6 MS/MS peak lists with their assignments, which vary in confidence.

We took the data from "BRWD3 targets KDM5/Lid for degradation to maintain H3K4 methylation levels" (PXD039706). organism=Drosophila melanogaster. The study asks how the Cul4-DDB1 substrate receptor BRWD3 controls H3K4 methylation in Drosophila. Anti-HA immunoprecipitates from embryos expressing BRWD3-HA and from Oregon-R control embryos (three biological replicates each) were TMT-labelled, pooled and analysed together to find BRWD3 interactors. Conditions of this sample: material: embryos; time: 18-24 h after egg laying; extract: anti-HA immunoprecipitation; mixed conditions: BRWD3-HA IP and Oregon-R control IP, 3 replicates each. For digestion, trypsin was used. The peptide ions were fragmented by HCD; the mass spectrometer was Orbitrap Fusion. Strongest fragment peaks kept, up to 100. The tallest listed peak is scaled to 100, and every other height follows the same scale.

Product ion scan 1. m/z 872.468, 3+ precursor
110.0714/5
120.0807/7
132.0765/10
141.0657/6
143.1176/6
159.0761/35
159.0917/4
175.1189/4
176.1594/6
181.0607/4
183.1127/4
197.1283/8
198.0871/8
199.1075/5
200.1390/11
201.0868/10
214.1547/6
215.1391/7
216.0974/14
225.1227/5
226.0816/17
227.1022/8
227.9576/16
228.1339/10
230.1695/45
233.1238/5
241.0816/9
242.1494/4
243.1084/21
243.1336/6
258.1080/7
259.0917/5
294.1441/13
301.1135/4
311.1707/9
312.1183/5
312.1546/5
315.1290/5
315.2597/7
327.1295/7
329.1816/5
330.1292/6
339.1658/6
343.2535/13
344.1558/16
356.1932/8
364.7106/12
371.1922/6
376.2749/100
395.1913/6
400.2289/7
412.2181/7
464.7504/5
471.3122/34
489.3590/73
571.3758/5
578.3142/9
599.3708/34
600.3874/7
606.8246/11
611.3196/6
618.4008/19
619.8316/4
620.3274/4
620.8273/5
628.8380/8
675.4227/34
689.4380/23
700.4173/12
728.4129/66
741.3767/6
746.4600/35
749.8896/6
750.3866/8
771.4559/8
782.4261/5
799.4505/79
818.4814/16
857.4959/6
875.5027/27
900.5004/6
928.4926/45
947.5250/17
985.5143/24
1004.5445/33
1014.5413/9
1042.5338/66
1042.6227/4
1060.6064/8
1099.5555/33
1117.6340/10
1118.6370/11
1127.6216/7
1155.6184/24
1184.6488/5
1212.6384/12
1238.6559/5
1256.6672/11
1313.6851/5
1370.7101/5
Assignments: 197.1283: internal-IT-H2O | 198.0871: internal-TN-H2O | 200.1390: internal-NI-CO | 201.0868: internal-EA | 214.1547: internal-QL-CO | 215.1391: internal-IT | 216.0974: internal-TN | 225.1227: internal-LE-H2O | 228.1339: internal-NI | 230.1695: intact tag | 242.1494: internal-QL | 243.1084: internal-NQ | 243.1336: internal-LE | 258.1080: internal-QE | 311.1707: internal-NIT-H2O | 312.1183: internal-EAE-H2O | 315.1290: internal-AEN | 315.2597: a1 | 329.1816: internal-NIT | 330.1292: internal-EAE | 343.2535: b1 | 344.1558: internal-TNQ | 356.1932: internal-NQL | 371.1922: internal-QLE | 376.2749: y1 | 471.3122: b2 | 489.3590: y2 | 571.3758: a3 | 599.3708: b3 | 600.3874: y3-H2O | 618.4008: y3 | 689.4380: y4 | 700.4173: a4 | 728.4129: b4 | 771.4559: a5 | 782.4261: b5-NH3 | 799.4505: b5 | 857.4959: y5-H2O | 875.5027: y5 | 900.5004: a6 | 928.4926: b6 | 1004.5445: y6 | 1014.5413: a7 | 1042.5338: b7 | 1117.6340: y7 | 1118.6370: y7 13C | 1127.6216: a8 | 1155.6184: b8 | 1238.6559: b9-H2O | 1256.6672: b9 | 1370.7101: b10
Interpretation: [TMT6plex]-LQQEAENITNQLEE[Carbamidomethyl]AELK[TMT6plex] (55%); [TMT6plex]-LQQEAENITNQLEEAE[Carbamidomethyl]LK[TMT6plex] (10%); [TMT6plex]-LQQEAENITNQLE[Carbamidomethyl]EAELK[TMT6plex] (10%)
Same sequence; the site is what is uncertain.

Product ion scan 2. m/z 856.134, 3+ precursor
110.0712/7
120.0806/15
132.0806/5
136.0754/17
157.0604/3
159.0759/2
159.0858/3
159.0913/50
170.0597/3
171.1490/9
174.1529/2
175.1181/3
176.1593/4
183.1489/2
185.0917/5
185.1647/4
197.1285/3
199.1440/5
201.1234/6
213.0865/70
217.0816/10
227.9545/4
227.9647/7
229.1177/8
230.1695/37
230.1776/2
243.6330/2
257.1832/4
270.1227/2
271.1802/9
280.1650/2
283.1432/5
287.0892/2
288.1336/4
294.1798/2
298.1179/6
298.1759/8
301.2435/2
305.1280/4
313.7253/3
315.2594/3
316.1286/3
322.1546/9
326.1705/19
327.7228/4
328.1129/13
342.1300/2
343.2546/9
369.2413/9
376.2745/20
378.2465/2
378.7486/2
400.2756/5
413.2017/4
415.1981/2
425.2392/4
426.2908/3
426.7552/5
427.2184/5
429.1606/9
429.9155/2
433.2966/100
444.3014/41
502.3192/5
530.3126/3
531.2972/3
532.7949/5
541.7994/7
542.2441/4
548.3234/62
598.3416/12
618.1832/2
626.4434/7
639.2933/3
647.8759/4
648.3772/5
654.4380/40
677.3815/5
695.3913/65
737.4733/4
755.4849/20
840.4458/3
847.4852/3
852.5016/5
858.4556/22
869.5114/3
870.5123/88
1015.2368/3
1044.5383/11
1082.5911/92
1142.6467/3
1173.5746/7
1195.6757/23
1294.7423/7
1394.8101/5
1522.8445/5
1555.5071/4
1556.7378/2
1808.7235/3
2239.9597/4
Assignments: 120.0806: immonium F | 136.0754: immonium Y | 159.0913: immonium W | 171.1490: internal-VV-CO | 185.0917: internal-DP-CO | 199.1440: internal-VV | 201.1234: internal-DL-CO | 213.0865: internal-DP | 217.0816: internal-TD | 229.1177: internal-DL | 230.1695: intact tag | 288.1336: internal-EW-CO | 298.1179: internal-EW-H2O | 315.2594: a1 | 316.1286: internal-EW | 326.1705: internal-PDL | 328.1129: internal-DPD | 343.2546: b1 | 376.2745: y1 | 415.1981: internal-VEW | 425.2392: internal-PDLV | 426.2908: b2-H2O | 427.2184: internal-PITD | 429.1606: internal-TDPD | 433.2966: y2 | 444.3014: b2 | 530.3126: y3-H2O | 531.2972: y3-NH3 | 548.3234: y3 | 626.4434: a4 | 639.2933: internal-PITDPD | 654.4380: b4 | 677.3815: y4-H2O | 695.3913: y4 | 737.4733: b5-H2O | 755.4849: b5 | 852.5016: b6-H2O | 858.4556: y5 | 870.5123: b6 | 1044.5383: y6 | 1082.5911: b8 | 1173.5746: y7 | 1195.6757: b9 | 1294.7423: b10 | 1522.8445: b12
Interpretation: [TMT6plex]-LTPITDPDLVVEWYFN[Deamidated]GK[TMT6plex] (99%)
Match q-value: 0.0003 | Protein match: Titin (sls, Q9I7U4) | Position in protein: 3287-3304

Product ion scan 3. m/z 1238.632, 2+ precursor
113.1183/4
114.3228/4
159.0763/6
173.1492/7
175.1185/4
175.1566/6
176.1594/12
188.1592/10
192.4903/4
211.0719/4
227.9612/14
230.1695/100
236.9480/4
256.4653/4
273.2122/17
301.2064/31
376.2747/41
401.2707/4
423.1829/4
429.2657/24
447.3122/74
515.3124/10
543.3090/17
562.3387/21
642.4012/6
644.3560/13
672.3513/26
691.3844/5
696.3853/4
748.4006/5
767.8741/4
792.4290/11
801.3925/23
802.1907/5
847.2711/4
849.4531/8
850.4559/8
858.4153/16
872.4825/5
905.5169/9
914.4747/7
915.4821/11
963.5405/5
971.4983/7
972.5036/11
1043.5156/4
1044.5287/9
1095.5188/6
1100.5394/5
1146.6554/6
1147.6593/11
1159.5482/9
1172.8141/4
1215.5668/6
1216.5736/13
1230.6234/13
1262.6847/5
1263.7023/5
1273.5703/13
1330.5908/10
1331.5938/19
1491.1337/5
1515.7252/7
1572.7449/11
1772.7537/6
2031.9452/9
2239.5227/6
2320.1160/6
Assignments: 230.1695: intact tag | 273.2122: a1 | 301.2064: b1 | 376.2747: y1 | 401.2707: a2 | 429.2657: b2 | 447.3122: y2 | 515.3124: a3 | 543.3090: b3 | 562.3387: y3 | 644.3560: a4 | 672.3513: b4 | 691.3844: y4 | 792.4290: y5 | 801.3925: b5 | 905.5169: y6 | 914.4747: b6 | 1100.5394: b7 | 1146.6554: y8 | 1215.5668: b8 | 1330.5908: b9
Interpretation: [TMT6plex]-AQNEELE[Carbamidomethyl]DDLQLTEDAK[TMT6plex] (35%); [TMT6plex]-AQNEE[Carbamidomethyl]LEDDLQLTEDAK[TMT6plex] (30%); [TMT6plex]-AQNEELED[Carbamidomethyl]DLQLTEDAK[TMT6plex] (5%)
Same sequence; the site is what is uncertain.

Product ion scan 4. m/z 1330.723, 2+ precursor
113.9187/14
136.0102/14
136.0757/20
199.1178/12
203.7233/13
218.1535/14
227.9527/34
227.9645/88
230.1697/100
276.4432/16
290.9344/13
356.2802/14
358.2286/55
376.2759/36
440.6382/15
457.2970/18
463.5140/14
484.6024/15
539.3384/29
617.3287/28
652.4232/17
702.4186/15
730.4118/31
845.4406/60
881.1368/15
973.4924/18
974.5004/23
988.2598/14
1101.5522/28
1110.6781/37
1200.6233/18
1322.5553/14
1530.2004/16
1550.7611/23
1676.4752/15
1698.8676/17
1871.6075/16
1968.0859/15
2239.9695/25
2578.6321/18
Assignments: 136.0757: immonium Y | 230.1697: intact tag | 358.2286: b1 | 376.2759: y1 | 457.2970: b2 | 539.3384: y2 | 617.3287: b3 | 652.4232: y3 | 702.4186: a4 | 730.4118: b4 | 845.4406: b5 | 973.4924: b6 | 974.5004: b6 13C | 1101.5522: b7 | 1110.6781: y7 | 1200.6233: b8
Interpretation: [TMT6plex]-QVC[Carbamidomethyl]IDQQVEGYPTLFLYK[TMT6plex] with an M+1 precursor (90%)
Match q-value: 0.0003 | Protein match: Thioredoxin domain-containing protein 5 homolog (prtp, Q9VYV3) | Position in protein: 369-386

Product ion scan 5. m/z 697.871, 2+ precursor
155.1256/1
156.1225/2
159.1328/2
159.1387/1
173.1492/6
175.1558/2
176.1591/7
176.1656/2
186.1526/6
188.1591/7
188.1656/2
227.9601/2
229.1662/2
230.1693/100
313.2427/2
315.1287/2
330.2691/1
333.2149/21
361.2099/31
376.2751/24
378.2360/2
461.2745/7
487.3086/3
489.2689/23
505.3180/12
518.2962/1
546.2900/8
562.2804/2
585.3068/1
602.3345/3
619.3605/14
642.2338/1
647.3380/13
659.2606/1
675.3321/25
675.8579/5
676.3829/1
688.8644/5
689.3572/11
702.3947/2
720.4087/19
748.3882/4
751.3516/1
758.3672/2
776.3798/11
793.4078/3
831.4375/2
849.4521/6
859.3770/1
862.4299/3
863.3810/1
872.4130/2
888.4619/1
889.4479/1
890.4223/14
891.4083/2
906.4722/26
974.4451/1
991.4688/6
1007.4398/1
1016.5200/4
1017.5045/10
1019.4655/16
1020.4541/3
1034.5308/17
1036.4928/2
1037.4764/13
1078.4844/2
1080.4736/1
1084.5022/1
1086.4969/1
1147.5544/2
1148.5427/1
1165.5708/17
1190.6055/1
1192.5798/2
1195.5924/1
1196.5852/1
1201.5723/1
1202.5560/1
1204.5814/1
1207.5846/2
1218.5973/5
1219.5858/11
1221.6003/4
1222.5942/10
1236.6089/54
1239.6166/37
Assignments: 230.1693: intact tag | 315.1287: internal-QGE | 333.2149: a1 | 361.2099: b1 | 376.2751: y1 | 461.2745: a2 | 487.3086: y2-H2O | 489.2689: b2 | 505.3180: y2 | 518.2962: a3 | 546.2900: b3 | 602.3345: y3-NH3 | 619.3605: y3 | 647.3380: a4 | 675.3321: b4 | 688.8644: parent-H2O^2 | 689.3572: parent-NH3^2 | 702.3947: y4-H2O | 720.4087: y4 | 748.3882: a5 | 758.3672: b5-H2O | 776.3798: b5 | 831.4375: y5-H2O | 849.4521: y5 | 862.4299: a6 | 872.4130: b6-H2O | 888.4619: y6-H2O | 889.4479: y6-NH3 | 890.4223: b6 | 906.4722: y6 | 991.4688: a7 | 1016.5200: y7-H2O | 1017.5045: y7-NH3 | 1019.4655: b7 | 1034.5308: y7
Interpretation: [TMT6plex]-MQGETNQ[Deamidated]K[TMT6plex] (99%)
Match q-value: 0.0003

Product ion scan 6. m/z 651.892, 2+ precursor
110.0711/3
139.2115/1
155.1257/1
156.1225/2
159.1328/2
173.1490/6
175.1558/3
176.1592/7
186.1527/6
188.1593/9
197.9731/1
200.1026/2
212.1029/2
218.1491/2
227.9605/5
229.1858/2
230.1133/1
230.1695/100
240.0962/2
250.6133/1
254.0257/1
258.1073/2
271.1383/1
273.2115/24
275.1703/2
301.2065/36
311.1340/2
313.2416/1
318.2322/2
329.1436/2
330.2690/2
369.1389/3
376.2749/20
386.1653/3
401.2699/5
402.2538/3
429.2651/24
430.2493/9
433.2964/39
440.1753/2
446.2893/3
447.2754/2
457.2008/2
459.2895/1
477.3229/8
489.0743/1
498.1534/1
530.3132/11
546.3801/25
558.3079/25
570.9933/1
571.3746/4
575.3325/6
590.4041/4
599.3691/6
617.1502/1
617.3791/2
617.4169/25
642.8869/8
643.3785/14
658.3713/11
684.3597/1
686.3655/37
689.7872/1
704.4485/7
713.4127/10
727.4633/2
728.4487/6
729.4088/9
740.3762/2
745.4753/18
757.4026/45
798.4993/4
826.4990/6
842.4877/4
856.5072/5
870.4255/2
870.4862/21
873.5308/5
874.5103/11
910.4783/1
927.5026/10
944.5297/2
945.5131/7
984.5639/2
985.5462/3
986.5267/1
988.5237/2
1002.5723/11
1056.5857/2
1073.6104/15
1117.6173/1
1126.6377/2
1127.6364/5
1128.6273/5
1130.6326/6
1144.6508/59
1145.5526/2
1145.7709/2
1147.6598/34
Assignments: 200.1026: internal-QA | 230.1133: internal-QQ[Deamidated]-CO | 230.1695: intact tag | 258.1073: internal-QQ[Deamidated] | 273.2115: a1 | 301.2065: b1 | 329.1436: internal-Q[Deamidated]QA | 376.2749: y1 | 386.1653: internal-QQ[Deamidated]Q | 401.2699: a2 | 429.2651: b2 | 433.2964: y2 | 457.2008: internal-QQ[Deamidated]QA | 530.3132: a3 | 546.3801: y3 | 558.3079: b3 | 617.4169: y4 | 642.8869: parent-H2O^2 | 643.3785: parent-NH3^2 | 658.3713: a4 | 686.3655: b4 | 728.4487: y5-NH3 | 729.4088: a5 | 740.3762: b5-NH3 | 745.4753: y5 | 757.4026: b5 | 842.4877: a6 | 870.4862: b6 | 874.5103: y6 | 910.4783: b7-NH3 | 927.5026: b7 | 985.5462: y7-NH3 | 1002.5723: y7
Interpretation: [TMT6plex]-AQQ[Deamidated]QALGK[TMT6plex] (70%); [TMT6plex]-AQ[Deamidated]QQALGK[TMT6plex] (25%)
Same sequence; the site is what is uncertain.
Protein match: Myosin heavy chain 95F (jar, Q01989) | Position in protein: 1053-1060